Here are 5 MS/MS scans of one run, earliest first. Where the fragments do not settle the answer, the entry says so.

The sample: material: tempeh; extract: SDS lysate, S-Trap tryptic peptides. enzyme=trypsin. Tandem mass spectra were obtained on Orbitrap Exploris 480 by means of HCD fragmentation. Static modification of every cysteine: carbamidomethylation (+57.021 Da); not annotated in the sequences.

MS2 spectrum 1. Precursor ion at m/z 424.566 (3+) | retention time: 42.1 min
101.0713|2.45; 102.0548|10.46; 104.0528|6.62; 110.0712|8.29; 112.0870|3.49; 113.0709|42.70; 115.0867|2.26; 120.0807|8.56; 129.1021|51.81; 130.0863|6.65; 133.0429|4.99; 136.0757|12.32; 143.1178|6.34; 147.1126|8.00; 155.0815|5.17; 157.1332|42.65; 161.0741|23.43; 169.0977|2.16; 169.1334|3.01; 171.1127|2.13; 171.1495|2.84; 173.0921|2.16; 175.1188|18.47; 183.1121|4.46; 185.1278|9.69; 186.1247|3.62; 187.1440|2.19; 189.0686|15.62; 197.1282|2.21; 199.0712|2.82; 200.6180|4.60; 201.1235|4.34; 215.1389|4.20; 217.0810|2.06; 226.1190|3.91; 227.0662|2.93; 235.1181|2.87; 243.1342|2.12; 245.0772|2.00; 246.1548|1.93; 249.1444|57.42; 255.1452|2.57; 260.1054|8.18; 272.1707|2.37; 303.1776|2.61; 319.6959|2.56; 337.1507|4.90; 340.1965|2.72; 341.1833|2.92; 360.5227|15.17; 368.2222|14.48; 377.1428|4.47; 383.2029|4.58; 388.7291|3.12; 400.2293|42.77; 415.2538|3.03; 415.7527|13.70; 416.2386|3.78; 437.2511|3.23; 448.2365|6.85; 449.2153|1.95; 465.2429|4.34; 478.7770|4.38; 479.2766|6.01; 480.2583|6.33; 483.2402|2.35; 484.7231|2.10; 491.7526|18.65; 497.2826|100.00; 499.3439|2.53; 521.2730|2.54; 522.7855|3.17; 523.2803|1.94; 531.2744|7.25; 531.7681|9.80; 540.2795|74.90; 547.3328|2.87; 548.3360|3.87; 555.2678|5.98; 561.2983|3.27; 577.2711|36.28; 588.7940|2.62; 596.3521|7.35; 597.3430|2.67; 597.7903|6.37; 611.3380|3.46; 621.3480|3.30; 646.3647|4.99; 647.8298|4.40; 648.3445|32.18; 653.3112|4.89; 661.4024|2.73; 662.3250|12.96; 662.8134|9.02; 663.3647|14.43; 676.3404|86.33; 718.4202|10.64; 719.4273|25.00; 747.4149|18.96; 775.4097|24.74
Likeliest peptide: RYEAGVVPPGAR [99%]
Chemical formula: C56H90N18O16
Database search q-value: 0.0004
Observed mass: 1270.676 Da
Peptide ends: one end was not made by the enzyme
Ions assigned: imm E = 102.0548, imm R-NH3 = 112.0870, imm Y = 136.0757, int PG = 155.0815, int VP-CO = 169.1334, y1 = 175.1188, int VP = 197.1282, y4(2+) = 200.6180, int PGA = 226.1190, y2 = 246.1548, y5(2+) = 249.1444, y3 = 303.1776, y4-NH3 = 383.2029, y4 = 400.2293, b3 = 449.2153, y5-NH3 = 480.2583, y5 = 497.2826, b11-H2O(2+) = 540.2795, b5 = 577.2711, y6 = 596.3521, a6 = 648.3445, b6 = 676.3404, a7 = 747.4149, b7 = 775.4097

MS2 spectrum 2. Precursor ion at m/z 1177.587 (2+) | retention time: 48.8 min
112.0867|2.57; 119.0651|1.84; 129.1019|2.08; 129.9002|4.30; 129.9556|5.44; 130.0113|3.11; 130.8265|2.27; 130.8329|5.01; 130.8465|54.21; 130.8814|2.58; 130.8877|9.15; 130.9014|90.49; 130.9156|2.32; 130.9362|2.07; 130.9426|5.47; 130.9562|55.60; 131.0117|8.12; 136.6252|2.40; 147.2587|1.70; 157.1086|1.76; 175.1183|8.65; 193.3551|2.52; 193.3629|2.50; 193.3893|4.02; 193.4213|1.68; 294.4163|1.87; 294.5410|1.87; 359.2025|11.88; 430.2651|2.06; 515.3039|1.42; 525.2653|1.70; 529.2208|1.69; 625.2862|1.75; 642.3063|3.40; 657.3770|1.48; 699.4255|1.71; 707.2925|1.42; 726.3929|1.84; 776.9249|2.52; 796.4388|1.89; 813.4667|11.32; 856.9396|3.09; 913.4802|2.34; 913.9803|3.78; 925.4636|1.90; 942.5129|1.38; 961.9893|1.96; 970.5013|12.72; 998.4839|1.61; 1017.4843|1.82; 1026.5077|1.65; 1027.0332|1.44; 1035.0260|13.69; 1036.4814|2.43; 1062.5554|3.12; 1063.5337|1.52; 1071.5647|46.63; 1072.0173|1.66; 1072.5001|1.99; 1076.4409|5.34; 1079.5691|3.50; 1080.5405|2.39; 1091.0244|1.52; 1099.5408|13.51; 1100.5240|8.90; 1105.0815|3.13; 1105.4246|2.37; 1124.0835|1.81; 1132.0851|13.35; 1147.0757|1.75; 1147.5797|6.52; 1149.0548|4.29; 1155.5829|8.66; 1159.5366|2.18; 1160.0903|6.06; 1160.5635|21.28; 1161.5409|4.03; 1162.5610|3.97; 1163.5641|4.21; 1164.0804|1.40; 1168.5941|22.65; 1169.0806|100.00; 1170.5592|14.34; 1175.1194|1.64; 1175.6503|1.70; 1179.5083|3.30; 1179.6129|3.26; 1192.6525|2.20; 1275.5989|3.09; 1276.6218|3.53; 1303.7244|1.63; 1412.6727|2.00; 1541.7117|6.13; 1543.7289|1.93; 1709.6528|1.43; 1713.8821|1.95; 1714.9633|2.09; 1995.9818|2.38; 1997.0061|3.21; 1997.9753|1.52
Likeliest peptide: GVEENICTMKLHENIARPSR [99%]
Chemical formula: C97H164N32O32S2
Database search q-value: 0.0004
Observed mass: 2353.159 Da
Peptide ends: one end was not made by the enzyme
Ions assigned: imm R-NH3 = 112.0867, a2 = 129.1019, y1-H2O = 157.1086, y1 = 175.1183, y3 = 359.2025, y4 = 515.3039, b5 = 529.2208, b6-NH3 = 625.2862, b6 = 642.3063, y6 = 699.4255, y12(2+) = 726.3929, y13(2+) = 776.9249, y7-NH3 = 796.4388, y7 = 813.4667, y14(2+) = 856.9396, y15(2+) = 913.4802, y15(2+) iso1 = 913.9803, y8 = 942.5129, y16-NH3(2+) = 961.9893, y16(2+) = 970.5013, b17(2+) = 998.4839, y17-NH3(2+) = 1026.5077, y17(2+) = 1035.0260, y9-NH3 = 1062.5554, y9 = 1079.5691, y18-NH3(2+) = 1091.0244, y18(2+) = 1099.5408, parent-H2O(2+) = 1168.5941, parent-NH3(2+) = 1169.0806, y10 = 1192.6525, b11 = 1275.5989, y11-NH3 = 1303.7244, b12 = 1412.6727, b13 = 1541.7117, b17 = 1995.9818

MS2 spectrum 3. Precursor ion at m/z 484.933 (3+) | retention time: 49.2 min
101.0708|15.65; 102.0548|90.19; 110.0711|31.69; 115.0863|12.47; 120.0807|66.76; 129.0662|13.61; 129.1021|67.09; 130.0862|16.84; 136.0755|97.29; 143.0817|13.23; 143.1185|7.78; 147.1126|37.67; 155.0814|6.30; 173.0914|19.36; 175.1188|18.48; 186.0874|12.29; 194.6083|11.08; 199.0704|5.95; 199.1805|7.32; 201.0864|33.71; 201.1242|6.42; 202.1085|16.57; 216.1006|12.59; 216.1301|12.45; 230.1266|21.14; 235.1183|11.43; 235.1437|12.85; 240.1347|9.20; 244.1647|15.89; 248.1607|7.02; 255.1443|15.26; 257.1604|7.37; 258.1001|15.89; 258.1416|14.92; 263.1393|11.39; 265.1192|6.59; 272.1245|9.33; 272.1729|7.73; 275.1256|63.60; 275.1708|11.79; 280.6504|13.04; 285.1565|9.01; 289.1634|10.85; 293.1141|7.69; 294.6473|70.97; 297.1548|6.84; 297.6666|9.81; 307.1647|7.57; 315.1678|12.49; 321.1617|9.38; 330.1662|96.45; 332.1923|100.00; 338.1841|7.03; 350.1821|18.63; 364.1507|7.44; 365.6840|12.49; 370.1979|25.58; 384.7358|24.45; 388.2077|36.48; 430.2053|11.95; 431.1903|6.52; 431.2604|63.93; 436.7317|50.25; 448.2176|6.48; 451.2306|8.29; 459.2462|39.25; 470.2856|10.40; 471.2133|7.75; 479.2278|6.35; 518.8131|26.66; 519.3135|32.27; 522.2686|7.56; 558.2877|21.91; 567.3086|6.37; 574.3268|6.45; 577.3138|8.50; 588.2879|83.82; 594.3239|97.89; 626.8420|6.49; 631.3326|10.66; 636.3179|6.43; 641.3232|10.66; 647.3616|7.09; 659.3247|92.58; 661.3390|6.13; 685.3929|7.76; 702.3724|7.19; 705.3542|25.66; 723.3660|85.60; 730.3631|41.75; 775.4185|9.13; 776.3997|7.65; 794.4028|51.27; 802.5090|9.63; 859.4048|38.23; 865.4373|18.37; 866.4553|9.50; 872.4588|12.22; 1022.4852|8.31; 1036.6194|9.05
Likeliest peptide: TNAEPHVQLLTTK isolated at M+1 [75%]
Observed mass: 1451.777 Da (M+1 peak)
Ions assigned: imm Q = 101.0708, imm E = 102.0548, imm H = 110.0711, y1-H2O = 129.1021, y1-NH3 = 130.0862, y1 = 147.1126, b2-NH3 = 199.0704, b2 = 216.1006, y2 = 248.1607, b8-H2O(2+) = 430.2053, y8(2+) = 470.2856, y9(2+) = 518.8131, y9(2+) iso1 = 519.3135, y10-H2O(2+) = 574.3268, y7 = 802.5090, b8-H2O = 859.4048, y9 = 1036.6194

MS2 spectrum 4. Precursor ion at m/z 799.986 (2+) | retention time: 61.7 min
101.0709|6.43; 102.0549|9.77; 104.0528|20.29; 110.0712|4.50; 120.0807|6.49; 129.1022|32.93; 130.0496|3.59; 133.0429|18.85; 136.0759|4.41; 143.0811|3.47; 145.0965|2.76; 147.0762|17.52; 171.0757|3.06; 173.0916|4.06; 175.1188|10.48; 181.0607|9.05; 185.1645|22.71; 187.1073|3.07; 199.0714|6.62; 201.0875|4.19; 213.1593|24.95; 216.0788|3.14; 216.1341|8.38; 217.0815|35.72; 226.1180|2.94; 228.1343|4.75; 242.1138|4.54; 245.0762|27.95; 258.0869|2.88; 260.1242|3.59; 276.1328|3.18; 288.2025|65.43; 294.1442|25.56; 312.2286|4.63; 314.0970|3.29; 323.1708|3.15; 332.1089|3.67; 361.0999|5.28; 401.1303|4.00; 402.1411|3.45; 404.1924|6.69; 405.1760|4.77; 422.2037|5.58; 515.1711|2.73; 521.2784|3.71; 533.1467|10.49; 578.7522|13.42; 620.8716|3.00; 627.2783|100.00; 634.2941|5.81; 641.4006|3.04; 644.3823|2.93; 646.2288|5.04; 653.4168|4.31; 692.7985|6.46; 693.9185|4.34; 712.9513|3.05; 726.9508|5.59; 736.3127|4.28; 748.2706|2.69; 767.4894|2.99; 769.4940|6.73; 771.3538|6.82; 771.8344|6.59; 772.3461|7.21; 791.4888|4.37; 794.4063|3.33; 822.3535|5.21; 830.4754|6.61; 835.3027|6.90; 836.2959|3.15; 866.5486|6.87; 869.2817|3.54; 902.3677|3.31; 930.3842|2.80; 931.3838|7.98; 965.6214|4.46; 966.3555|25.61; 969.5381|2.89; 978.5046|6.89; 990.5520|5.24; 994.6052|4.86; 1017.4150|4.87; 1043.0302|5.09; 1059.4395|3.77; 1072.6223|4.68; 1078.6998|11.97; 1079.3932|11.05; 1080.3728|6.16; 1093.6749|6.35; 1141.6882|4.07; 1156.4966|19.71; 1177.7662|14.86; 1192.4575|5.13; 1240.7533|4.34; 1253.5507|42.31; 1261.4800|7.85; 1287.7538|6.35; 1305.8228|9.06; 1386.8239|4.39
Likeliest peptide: LVVSKNKPLVVQFQ [99%]
Chemical formula: C75H127N19O19
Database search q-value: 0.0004
Observed mass: 1597.957 Da
Peptide ends: one end was not made by the enzyme
Ions assigned: imm Q = 101.0709, imm F = 120.0807, y1-NH3 = 130.0496, y1 = 147.0762, a2 = 185.1645, b2 = 213.1593, y2-H2O = 276.1328, y2 = 294.1442, b3 = 312.2286, y3-H2O = 404.1924, y3-NH3 = 405.1760, y3 = 422.2037, y4 = 521.2784, b6 = 641.4006, y11(2+) = 644.3823, b12(2+) = 653.4168, y12(2+) = 693.9185, b13(2+) = 726.9508, b7 = 769.4940, y7 = 830.4754, b8 = 866.5486, y9 = 1072.6223, b10 = 1078.6998, b11 = 1177.7662, y11 = 1287.7538, b12 = 1305.8228, y12 = 1386.8239

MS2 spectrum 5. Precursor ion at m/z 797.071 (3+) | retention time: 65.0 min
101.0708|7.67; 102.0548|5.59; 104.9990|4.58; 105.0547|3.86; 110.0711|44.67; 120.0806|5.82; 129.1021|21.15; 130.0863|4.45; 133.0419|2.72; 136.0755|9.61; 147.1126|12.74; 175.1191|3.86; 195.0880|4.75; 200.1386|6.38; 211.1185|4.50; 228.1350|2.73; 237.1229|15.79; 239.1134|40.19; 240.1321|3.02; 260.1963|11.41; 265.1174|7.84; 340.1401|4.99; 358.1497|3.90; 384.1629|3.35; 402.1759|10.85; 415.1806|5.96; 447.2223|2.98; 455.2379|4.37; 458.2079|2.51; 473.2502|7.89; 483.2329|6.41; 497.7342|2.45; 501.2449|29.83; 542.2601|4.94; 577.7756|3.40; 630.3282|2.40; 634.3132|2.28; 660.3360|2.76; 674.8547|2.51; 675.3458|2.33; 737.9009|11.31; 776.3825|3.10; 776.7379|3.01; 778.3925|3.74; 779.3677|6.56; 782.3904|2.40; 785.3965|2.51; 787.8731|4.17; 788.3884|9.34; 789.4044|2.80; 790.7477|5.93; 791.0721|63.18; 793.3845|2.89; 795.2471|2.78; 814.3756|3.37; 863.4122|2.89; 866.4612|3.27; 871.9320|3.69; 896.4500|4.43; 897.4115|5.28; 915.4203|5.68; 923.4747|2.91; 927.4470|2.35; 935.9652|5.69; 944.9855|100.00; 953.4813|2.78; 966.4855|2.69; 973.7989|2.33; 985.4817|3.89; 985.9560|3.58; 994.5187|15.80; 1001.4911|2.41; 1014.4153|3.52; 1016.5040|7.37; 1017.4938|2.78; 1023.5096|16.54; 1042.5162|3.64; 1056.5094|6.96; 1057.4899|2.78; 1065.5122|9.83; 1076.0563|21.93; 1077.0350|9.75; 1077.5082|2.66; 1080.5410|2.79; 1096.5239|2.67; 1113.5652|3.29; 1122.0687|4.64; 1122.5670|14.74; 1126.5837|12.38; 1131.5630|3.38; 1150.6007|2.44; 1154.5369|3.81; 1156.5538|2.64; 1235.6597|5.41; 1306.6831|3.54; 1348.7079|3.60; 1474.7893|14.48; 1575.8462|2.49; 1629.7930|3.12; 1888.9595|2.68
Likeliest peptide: HTYVPSETPAALVGYREEELK [99%]
Chemical formula: C107H165N27O35
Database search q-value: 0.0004
Observed mass: 2388.191 Da
Peptide ends: one end was not made by the enzyme
Ions assigned: imm E = 102.0548, imm H = 110.0711, y1-H2O = 129.1021, y1-NH3 = 130.0863, imm Y = 136.0755, y1 = 147.1126, a2 = 211.1185, int TY-CO = 237.1229, b2 = 239.1134, int PAA = 240.1321, y2 = 260.1963, int TY = 265.1174, b3-H2O = 384.1629, b3 = 402.1759, int PSET = 415.1806, int YVPS = 447.2223, b8(2+) = 458.2079, a4 = 473.2502, b4-H2O = 483.2329, b9-H2O(2+) = 497.7342, b4 = 501.2449, b10(2+) = 542.2601, b11(2+) = 577.7756, b12(2+) = 634.3132, b13-H2O(2+) = 674.8547, y13(2+) = 737.9009, parent-H2O(3+) = 791.0721, b7 = 814.3756, b16(2+) = 871.9320, y16(2+) = 896.4500, b8-H2O = 897.4115, b8 = 915.4203, b17-H2O(2+) = 927.4470, y17-H2O(2+) = 935.9652, y17(2+) = 944.9855, y7 = 966.4855, y18(2+) = 994.5187, y8 = 1023.5096, b19-H2O(2+) = 1056.5094, b19(2+) = 1065.5122, y19(2+) = 1076.0563, b20(2+) = 1122.0687, y9 = 1122.5670, y20(2+) = 1126.5837, b11 = 1154.5369, y10 = 1235.6597, y11 = 1306.6831, b13-H2O = 1348.7079, y13 = 1474.7893, y14 = 1575.8462, y17 = 1888.9595